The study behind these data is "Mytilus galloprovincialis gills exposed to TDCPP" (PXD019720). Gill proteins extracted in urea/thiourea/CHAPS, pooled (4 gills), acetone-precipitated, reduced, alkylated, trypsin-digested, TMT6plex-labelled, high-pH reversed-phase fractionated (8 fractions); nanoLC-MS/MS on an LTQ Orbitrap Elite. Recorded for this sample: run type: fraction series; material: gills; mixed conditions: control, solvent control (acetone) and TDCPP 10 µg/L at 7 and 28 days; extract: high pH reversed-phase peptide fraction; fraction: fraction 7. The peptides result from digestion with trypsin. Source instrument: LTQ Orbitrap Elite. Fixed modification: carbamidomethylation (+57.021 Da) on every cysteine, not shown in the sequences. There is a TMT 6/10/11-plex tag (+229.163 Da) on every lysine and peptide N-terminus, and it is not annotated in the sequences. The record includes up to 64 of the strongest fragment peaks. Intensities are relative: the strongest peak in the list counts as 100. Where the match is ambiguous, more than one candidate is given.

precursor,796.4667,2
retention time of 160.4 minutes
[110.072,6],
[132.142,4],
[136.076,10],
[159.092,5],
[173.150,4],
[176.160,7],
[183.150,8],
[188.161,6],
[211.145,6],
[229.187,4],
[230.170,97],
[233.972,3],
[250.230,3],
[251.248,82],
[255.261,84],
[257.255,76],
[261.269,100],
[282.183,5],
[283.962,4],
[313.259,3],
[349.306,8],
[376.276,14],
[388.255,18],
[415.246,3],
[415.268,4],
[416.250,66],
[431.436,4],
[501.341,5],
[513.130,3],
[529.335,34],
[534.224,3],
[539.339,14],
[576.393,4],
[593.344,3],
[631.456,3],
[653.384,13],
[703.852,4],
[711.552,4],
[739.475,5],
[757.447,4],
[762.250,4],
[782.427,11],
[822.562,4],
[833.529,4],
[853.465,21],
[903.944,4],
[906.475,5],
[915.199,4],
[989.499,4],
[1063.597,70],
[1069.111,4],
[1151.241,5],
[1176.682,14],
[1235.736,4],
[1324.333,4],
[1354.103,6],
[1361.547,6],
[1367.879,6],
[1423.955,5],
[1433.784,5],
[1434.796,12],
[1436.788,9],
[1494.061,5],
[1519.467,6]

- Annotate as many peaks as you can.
  y1 376.276, y2 539.339, y3 653.384, y4 782.427, y5 853.465, y7 1063.597, y8 1176.682, b1 416.250, b2 529.335, b4 739.475, a1 388.255, a2 501.341, int(PLA) 282.183, imm(Y) 136.076, imm(W) 159.092, tag ion 230.170

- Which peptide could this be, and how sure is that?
  WLPLAENYK
Chance of being right: 0.99

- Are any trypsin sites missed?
  Zero missed sites.